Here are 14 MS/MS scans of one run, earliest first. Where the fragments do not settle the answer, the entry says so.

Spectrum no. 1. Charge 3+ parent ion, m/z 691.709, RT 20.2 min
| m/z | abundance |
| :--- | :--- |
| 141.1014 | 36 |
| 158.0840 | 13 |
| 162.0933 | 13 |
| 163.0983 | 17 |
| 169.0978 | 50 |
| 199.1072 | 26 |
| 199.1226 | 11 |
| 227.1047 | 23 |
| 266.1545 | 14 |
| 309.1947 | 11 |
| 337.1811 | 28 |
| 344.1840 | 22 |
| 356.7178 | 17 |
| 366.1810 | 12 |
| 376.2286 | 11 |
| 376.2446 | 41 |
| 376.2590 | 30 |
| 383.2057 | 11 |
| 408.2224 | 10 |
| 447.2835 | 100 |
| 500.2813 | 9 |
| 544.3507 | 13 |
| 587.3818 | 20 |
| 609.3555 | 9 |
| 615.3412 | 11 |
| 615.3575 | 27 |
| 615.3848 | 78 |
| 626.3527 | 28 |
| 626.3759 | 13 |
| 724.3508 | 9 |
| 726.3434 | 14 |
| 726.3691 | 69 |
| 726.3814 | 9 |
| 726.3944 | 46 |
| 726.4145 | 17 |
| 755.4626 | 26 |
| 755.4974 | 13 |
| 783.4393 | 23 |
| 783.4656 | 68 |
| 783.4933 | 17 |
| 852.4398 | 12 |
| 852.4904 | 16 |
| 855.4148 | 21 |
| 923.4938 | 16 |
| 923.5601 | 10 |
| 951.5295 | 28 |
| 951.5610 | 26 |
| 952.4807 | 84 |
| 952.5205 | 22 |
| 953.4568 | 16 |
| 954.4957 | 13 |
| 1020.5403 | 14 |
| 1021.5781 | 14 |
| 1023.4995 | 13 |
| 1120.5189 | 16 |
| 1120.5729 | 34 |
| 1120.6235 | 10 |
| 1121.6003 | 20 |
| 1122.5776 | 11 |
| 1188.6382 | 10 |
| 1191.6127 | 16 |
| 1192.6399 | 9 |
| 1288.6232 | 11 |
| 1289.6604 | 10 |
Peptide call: not identified

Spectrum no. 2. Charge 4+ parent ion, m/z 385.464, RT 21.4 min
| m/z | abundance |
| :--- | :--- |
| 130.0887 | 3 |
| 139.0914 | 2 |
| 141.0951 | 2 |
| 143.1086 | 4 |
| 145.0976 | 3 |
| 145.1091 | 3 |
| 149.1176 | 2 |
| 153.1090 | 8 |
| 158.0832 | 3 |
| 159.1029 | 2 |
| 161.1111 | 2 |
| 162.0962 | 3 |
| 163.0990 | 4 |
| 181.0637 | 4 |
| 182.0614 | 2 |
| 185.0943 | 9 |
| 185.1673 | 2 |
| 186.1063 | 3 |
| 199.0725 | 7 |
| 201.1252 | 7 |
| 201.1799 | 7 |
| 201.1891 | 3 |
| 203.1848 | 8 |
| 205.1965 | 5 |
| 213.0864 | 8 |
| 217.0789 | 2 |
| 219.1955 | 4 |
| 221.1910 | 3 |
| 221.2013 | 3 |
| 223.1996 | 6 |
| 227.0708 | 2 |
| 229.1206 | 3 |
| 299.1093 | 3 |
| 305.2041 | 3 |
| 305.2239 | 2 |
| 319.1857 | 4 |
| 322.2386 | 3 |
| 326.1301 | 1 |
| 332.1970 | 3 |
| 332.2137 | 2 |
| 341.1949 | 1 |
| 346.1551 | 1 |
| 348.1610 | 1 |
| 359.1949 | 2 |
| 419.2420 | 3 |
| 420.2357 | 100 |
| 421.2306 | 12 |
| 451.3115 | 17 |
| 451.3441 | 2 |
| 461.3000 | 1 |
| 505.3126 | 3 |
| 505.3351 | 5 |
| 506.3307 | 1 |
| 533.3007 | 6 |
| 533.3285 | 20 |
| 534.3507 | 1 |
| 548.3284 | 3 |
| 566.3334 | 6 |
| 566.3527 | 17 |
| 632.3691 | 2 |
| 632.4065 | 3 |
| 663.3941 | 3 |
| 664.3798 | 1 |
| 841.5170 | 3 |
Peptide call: [iTRAQ8plex]-DIVEDPDK[iTRAQ8plex]
How sure: probable, 95%
Peaks accounted for: {"213.0864": "internal DP", "332.1970": "y3^2", "420.2357": "b1", "451.3115": "y1", "505.3351": "a2", "533.3285": "b2", "548.3284": "y2-18", "566.3527": "y2", "663.3941": "y3"}

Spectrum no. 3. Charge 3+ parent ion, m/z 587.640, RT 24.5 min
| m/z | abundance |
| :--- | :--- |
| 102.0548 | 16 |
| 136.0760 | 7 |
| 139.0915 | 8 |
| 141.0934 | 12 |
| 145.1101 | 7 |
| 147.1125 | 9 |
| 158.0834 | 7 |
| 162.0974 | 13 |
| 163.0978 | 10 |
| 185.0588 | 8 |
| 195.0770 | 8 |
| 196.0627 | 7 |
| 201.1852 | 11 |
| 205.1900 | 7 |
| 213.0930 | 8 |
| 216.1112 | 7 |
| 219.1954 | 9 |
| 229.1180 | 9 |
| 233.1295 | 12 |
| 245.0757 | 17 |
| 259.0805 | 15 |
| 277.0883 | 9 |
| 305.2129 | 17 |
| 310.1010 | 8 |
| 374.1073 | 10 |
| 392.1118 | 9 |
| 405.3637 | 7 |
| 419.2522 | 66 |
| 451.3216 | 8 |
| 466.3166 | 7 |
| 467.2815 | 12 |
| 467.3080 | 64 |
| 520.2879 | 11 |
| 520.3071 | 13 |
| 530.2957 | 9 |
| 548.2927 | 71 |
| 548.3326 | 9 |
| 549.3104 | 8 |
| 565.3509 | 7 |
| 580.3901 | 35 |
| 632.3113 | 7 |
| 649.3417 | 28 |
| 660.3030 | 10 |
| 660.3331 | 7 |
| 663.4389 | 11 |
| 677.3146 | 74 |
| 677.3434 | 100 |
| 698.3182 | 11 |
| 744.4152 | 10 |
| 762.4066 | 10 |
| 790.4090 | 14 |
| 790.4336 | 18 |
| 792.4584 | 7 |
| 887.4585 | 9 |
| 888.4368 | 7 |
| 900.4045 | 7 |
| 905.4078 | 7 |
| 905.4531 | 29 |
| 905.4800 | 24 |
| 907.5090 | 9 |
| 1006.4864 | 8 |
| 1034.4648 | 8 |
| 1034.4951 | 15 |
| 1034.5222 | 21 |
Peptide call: unknown

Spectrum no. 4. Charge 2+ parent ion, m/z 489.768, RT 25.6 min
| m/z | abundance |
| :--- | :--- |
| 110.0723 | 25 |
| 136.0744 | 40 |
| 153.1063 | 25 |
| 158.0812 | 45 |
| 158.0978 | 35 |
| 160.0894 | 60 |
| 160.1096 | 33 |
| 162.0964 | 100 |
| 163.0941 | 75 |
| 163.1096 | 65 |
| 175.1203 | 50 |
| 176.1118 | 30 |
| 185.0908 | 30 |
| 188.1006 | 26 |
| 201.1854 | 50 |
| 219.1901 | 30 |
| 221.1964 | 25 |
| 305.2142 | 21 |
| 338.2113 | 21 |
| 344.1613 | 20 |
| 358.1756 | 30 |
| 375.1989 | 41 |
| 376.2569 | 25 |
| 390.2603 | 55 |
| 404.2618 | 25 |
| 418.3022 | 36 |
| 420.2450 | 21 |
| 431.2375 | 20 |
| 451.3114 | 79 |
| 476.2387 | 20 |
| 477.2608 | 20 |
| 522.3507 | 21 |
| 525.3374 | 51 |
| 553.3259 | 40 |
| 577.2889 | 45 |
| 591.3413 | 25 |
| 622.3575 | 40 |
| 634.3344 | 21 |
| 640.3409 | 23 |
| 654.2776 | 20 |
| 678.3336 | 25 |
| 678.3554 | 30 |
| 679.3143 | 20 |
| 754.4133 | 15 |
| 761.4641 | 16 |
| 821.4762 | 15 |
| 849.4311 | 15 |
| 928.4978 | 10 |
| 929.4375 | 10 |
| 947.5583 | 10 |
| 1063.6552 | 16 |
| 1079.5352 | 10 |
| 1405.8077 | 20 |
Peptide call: no reliable match

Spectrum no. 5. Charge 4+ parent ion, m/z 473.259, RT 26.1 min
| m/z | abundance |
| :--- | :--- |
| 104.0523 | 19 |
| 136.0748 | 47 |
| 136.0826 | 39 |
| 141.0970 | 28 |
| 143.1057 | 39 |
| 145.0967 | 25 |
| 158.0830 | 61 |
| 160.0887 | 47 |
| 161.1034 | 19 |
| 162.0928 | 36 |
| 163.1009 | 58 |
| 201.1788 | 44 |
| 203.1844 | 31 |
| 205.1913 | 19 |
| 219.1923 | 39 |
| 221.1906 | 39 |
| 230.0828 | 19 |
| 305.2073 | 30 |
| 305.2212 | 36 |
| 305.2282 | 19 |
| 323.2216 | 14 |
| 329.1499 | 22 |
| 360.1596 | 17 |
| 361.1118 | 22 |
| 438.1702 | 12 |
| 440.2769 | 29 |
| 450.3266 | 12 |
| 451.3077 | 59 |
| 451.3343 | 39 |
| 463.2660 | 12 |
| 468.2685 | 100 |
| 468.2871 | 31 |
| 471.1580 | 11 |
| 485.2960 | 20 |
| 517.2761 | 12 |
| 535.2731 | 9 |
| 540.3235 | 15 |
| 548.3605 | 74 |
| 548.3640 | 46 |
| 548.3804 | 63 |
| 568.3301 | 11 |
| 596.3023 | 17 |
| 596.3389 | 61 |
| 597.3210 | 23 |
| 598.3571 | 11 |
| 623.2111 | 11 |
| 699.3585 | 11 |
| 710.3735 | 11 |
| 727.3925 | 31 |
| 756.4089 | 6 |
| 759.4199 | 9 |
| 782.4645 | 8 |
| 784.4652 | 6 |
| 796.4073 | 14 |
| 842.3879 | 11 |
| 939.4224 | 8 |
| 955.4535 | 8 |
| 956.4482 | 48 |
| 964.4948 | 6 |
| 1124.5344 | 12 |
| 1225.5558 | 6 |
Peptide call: unassigned

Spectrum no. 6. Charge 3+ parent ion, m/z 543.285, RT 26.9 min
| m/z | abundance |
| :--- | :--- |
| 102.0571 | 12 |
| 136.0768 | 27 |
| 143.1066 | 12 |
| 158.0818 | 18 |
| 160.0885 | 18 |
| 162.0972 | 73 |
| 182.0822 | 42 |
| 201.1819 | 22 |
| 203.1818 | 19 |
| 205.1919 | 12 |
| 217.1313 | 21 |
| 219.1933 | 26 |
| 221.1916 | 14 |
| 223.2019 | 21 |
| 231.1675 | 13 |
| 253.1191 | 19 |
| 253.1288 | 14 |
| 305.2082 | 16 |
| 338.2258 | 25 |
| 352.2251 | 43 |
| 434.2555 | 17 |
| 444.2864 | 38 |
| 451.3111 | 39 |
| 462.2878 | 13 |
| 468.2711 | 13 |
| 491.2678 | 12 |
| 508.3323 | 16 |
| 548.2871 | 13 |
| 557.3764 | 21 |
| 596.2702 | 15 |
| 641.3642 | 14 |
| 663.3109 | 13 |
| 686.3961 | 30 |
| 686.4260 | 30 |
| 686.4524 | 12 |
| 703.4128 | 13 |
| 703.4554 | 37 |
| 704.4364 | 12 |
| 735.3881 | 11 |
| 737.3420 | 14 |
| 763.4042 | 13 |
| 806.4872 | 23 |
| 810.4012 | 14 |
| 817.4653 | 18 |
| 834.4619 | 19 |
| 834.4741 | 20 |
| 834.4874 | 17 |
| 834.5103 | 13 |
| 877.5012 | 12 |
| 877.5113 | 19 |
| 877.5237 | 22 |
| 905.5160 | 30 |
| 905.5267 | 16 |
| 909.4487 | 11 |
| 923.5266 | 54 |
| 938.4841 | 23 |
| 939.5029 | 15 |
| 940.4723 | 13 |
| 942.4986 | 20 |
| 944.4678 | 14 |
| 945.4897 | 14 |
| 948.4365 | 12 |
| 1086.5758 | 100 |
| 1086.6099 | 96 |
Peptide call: unknown

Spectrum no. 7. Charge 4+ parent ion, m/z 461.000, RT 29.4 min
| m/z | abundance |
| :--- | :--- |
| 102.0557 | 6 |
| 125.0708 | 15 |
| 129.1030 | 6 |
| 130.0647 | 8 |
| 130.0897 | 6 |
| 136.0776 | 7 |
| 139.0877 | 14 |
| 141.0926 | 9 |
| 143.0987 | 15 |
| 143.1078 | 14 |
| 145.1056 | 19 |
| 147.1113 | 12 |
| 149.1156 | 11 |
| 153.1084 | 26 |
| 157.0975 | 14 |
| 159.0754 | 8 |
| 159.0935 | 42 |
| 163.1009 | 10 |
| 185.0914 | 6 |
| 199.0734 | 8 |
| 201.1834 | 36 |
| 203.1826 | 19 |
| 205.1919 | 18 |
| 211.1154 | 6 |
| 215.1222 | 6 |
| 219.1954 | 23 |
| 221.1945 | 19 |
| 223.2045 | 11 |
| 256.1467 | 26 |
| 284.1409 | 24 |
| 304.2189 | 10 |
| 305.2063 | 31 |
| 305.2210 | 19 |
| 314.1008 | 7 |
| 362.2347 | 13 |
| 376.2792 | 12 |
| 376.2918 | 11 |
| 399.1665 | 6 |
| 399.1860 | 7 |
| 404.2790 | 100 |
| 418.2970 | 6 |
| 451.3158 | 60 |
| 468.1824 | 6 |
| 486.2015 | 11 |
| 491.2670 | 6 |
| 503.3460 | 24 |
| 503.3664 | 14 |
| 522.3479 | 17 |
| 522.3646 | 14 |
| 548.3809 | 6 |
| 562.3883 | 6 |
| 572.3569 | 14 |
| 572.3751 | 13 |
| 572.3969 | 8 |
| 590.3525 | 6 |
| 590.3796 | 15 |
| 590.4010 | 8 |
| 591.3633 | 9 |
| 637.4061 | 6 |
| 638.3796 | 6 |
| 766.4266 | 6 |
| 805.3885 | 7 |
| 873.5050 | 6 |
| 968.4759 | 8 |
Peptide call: no reliable match

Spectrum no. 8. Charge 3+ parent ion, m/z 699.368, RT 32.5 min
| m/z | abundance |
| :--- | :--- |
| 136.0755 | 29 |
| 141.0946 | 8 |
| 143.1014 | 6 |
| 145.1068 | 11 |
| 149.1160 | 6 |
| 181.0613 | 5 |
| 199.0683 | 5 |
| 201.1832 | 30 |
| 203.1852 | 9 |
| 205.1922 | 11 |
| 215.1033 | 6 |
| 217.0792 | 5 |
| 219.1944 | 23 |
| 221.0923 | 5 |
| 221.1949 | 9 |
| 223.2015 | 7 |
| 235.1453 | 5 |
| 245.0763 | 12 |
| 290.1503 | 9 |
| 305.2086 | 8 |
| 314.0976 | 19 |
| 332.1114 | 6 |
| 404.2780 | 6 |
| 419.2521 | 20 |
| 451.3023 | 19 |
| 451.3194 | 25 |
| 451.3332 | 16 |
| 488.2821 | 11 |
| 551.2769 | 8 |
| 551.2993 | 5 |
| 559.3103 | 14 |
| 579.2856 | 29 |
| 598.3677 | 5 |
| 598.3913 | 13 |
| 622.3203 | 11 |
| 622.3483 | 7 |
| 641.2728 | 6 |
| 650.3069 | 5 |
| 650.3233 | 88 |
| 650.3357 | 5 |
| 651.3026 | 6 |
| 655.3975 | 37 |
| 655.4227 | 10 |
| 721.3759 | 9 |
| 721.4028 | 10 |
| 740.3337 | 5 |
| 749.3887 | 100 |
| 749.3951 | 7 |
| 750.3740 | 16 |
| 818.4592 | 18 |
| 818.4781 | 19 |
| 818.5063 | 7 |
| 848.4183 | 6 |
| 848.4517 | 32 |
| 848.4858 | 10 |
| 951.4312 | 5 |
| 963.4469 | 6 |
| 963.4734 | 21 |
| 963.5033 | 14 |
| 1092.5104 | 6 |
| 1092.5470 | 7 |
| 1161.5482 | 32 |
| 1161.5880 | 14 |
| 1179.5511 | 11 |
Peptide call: [iTRAQ8plex]-NC[Carbamidomethyl]AVVDESVYGFK[iTRAQ8plex]
How sure: confident, 99%
Peaks accounted for: {"136.0755": "imm Y", "215.1033": "internal VD", "217.0792": "internal ES", "221.0923": "internal YG", "245.0763": "internal DE", "419.2521": "b1", "451.3194": "y1", "551.2993": "a2", "579.2856": "b2", "598.3913": "y2", "622.3203": "a3", "650.3233": "b3", "655.3975": "y3", "749.3887": "b4", "818.4781": "y4", "848.4517": "b5", "963.4734": "b6", "1092.5470": "b7", "1161.5482": "b8-18", "1179.5511": "b8"}

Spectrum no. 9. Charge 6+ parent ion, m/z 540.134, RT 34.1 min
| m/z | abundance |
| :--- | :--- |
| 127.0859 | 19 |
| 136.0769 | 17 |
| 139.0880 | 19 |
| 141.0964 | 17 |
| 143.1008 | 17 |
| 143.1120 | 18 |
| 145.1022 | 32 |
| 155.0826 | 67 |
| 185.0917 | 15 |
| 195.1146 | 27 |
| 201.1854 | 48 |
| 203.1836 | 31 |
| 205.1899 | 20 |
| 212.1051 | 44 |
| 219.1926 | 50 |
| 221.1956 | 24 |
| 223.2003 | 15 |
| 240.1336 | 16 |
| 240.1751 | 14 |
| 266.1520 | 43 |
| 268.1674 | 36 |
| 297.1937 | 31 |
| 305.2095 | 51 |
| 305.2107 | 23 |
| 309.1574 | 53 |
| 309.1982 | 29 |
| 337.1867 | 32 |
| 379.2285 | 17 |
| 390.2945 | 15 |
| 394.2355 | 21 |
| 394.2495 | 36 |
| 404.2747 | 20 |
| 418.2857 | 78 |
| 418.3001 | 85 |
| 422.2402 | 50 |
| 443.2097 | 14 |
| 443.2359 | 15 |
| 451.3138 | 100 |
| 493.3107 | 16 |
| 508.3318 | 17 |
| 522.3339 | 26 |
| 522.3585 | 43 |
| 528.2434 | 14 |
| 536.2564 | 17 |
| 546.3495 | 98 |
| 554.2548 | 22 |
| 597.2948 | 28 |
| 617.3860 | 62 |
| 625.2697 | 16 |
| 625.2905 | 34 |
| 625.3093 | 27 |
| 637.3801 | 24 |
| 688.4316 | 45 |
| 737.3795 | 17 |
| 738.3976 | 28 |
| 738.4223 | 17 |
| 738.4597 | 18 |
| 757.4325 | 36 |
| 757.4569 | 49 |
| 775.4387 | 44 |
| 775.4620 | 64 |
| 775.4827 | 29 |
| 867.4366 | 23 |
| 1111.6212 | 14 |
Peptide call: [iTRAQ8plex]-LQAASPPAAPPSGSQALEPGPGLVTDAK[iTRAQ8plex]
How sure: probable, 90%
Peaks accounted for: {"240.1336": "internal PAA", "305.2107": "intact tag", "337.1867": "internal PPAA", "390.2945": "a1", "418.3001": "b1", "422.2402": "internal PGPGL", "451.3138": "y1", "522.3585": "y2", "546.3495": "b2", "554.2548": "internal PPSGSQ", "617.3860": "b3", "637.3801": "y3", "688.4316": "b4", "738.4223": "y4", "757.4569": "b5-18", "775.4620": "b5", "1111.6212": "b9"}

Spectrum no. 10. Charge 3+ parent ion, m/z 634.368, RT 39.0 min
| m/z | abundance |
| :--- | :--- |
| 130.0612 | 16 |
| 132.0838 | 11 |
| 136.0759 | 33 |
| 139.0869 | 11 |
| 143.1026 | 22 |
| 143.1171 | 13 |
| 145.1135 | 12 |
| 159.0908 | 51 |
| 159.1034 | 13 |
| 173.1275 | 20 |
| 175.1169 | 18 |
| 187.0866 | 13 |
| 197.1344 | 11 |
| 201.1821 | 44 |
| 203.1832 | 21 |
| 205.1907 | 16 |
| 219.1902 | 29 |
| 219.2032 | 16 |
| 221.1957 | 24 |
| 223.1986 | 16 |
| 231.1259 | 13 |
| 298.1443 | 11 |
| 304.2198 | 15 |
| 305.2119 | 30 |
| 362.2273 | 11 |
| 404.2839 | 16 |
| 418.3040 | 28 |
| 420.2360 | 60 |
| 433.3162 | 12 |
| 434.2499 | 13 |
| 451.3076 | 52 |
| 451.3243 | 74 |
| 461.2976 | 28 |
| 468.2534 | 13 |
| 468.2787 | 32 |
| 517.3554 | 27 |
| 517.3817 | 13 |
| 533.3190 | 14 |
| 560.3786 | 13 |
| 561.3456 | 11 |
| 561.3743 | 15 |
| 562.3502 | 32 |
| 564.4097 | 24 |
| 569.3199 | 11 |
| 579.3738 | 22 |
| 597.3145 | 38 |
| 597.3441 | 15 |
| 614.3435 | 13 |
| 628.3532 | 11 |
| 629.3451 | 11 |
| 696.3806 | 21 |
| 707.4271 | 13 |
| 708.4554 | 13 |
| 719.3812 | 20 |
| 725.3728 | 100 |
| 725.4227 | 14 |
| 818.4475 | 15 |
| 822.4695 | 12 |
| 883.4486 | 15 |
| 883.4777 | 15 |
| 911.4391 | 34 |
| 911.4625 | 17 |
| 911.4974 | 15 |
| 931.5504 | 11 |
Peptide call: unknown

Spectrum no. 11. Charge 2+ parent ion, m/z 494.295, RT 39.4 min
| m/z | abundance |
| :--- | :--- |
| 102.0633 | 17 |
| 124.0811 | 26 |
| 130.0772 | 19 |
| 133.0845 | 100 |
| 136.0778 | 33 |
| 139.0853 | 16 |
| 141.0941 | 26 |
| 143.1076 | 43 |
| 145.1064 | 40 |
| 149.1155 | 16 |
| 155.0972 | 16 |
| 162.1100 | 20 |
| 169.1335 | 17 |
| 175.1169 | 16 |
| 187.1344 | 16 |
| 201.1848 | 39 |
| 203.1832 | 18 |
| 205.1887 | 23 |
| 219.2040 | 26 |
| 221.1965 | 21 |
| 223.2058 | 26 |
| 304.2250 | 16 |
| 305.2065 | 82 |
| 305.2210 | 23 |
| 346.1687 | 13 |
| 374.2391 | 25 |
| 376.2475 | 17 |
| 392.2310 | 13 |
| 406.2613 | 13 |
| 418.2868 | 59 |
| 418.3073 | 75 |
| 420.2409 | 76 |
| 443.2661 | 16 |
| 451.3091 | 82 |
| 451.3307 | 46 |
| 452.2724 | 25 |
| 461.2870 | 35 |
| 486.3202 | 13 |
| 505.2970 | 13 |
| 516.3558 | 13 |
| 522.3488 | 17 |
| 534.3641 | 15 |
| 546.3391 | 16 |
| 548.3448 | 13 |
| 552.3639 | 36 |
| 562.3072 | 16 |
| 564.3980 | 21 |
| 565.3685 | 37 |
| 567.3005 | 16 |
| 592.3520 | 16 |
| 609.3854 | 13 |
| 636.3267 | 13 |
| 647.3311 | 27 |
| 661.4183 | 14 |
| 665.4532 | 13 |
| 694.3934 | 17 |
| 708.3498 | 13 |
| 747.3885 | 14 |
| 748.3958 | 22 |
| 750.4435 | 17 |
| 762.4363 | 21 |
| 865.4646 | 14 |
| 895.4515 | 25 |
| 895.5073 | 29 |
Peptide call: unknown

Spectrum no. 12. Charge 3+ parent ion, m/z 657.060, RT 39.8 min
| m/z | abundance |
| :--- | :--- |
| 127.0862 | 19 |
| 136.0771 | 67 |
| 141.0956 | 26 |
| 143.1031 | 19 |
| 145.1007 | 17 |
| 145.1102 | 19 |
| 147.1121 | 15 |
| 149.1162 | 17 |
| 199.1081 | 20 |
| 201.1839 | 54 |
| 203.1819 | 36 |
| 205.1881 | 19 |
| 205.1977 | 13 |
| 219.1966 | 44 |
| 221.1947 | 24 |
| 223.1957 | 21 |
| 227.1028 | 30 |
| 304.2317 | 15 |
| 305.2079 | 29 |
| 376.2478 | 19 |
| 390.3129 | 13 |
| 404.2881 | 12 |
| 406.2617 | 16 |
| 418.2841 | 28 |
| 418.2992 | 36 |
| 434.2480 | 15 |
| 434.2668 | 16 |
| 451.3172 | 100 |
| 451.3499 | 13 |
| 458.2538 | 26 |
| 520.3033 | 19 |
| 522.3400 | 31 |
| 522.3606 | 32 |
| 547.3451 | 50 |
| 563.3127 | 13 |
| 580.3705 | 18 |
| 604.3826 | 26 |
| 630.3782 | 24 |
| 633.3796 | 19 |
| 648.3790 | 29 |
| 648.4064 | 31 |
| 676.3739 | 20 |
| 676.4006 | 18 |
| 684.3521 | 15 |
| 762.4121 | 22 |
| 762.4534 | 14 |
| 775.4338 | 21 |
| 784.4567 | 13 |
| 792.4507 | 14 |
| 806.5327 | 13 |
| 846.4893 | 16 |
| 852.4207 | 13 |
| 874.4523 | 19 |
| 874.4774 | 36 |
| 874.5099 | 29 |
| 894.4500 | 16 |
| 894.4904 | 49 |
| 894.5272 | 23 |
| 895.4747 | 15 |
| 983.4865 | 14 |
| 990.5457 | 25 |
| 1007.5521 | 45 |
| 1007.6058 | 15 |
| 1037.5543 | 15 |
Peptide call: none found

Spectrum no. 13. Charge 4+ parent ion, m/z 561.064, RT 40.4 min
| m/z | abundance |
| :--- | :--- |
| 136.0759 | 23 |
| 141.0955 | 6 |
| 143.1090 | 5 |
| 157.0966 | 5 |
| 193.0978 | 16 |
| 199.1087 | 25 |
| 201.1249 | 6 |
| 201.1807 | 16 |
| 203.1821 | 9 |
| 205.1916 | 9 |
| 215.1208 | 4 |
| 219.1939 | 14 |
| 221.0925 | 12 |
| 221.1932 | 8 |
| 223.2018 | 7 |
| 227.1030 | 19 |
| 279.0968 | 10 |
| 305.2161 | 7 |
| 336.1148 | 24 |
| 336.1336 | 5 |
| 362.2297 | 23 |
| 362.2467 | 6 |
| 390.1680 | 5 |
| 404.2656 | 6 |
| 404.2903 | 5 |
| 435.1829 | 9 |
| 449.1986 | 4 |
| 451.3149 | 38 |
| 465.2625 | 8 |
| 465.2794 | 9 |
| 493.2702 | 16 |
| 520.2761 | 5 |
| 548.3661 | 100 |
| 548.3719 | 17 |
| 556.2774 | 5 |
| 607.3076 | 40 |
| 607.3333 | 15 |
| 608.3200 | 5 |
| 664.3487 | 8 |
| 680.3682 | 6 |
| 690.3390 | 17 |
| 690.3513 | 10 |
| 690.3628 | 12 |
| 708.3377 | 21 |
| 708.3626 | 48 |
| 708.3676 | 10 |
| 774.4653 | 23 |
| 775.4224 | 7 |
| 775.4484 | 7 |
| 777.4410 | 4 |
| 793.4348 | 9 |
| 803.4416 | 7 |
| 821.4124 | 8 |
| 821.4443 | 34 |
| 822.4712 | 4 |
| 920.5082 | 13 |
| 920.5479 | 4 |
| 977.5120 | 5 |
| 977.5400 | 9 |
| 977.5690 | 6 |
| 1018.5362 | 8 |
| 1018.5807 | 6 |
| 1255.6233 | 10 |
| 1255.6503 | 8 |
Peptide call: [iTRAQ8plex]-GMNTLVGYDLVPEPK[iTRAQ8plex]
How sure: confident, 99%
Peaks accounted for: {"136.0759": "imm Y", "336.1148": "internal GYD", "362.2297": "b1", "435.1829": "internal VGYD", "449.1986": "internal GYDL", "451.3149": "y1", "465.2794": "a2", "493.2702": "b2", "548.3719": "y2", "607.3076": "b3", "680.3682": "a4", "690.3513": "b4-18", "708.3676": "b4", "774.4653": "y4", "803.4416": "b5-18", "821.4443": "b5", "920.5082": "b6", "977.5400": "b7", "1255.6233": "b9"}

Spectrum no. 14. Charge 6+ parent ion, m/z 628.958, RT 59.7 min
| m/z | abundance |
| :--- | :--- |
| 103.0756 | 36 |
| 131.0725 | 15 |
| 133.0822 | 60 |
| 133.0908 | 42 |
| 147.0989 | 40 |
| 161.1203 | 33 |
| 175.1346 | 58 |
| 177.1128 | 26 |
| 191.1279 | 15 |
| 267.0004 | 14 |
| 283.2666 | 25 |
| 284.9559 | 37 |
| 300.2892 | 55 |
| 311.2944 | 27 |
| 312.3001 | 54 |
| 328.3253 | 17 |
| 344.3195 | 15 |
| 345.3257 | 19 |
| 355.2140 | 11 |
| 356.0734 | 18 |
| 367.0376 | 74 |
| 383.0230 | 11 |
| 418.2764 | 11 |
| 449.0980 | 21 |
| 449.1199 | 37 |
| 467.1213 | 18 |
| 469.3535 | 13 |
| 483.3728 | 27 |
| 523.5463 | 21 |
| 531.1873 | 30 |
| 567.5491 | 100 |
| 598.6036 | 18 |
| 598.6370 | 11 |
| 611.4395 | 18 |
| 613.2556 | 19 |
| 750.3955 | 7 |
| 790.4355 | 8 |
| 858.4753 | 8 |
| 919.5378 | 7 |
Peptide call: no peptide assigned

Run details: Taxonomy: Felis catus. Cats were orally infected with Toxoplasma gondii PRU cysts or given PBS, and six organs were harvested on day 7 post-infection. iTRAQ 8-plex proteomics compared infected and control cats in each organ. Recorded for this sample: time: 7 days post-infection. The proteins had been digested by trypsin. The instrument was TripleTOF 5600.